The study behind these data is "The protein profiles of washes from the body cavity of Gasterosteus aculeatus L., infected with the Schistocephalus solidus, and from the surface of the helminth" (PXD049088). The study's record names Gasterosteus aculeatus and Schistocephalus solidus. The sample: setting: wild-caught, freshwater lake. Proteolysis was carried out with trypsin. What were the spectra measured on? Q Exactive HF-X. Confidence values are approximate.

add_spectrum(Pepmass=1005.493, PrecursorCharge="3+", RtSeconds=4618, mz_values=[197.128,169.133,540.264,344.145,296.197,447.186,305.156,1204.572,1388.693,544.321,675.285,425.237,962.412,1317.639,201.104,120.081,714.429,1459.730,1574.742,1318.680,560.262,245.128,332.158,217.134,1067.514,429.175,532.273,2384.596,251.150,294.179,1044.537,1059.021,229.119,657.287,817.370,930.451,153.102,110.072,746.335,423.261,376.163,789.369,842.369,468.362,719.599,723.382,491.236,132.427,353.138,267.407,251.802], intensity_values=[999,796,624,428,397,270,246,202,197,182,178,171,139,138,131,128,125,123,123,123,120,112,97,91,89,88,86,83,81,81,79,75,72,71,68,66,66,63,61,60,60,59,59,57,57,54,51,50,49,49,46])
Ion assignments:
- 294.179: y2 +FK
- 544.321: y4 +HL
- 714.429: y6 +GI
- 1044.537: y9 +SNE
- 1204.572: y10 +C[+57.0215]
- 1317.639: y11 +L
- 1388.693: y12 +A
- 1459.730: y13 +A
- 1574.742: y14 +D
- 1067.514: y19²⁺
- 197.128: b2 +[+26.0157]-AV
- 296.197: b3 +V
- 425.237: b4 +E
- 540.264: b5 +D
- 169.133: a2
- 217.134: internal PF-CO
- 229.119: internal VE
- 245.128: internal PF
- 251.150: internal IH
- 332.158: internal PFS
- 344.145: internal VED
- 447.186: internal PFSD
- 110.072: Imm-H
- 120.081: Imm-F
Suggested sequence: [+26.0157]-AVVEDLPMPFSDIDAALC[+57.0215]SNEGIHLFK - 90%
Modifications: an acetaldehyde adduct on the N-terminus and carbamidomethylation on C18
Theoretical neutral mass: 3013.4565 Da
Share of listed intensity explained: 72%
Backbone bonds with an ion: 14 of 26
Neutral mass: 3013.457 Da